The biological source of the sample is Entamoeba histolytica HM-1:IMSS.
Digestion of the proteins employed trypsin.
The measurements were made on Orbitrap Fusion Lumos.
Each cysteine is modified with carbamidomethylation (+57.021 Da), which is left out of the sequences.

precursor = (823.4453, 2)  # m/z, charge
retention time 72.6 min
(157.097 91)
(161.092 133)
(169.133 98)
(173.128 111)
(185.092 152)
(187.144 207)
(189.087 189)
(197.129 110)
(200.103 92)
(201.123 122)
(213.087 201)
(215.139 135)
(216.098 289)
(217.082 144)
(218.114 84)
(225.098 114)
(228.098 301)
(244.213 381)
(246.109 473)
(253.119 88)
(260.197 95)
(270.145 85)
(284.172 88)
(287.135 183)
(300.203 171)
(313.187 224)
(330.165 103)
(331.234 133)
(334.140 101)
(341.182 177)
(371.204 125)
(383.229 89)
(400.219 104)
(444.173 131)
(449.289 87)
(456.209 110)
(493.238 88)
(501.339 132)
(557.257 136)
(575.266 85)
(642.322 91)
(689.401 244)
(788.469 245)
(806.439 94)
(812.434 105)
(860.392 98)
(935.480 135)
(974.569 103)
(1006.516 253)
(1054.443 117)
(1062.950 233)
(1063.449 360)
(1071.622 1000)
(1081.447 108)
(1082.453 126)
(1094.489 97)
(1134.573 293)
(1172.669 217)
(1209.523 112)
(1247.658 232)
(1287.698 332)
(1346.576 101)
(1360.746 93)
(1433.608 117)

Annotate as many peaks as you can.
260.197: y2
331.234: y3
501.339: y5
689.401: y7
788.469: y8
974.569: y10
1071.622: y11
1172.669: y12
1287.698: y13
246.109: b3
575.266: b6
228.098: b3-H2O
341.182: b4-H2O
456.209: b5-H2O
557.257: b6-H2O
218.114: a3
330.165: int TID
383.229: int PSVV

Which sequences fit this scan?
SGTIDTPSVVGMAVALK (prob. 99%)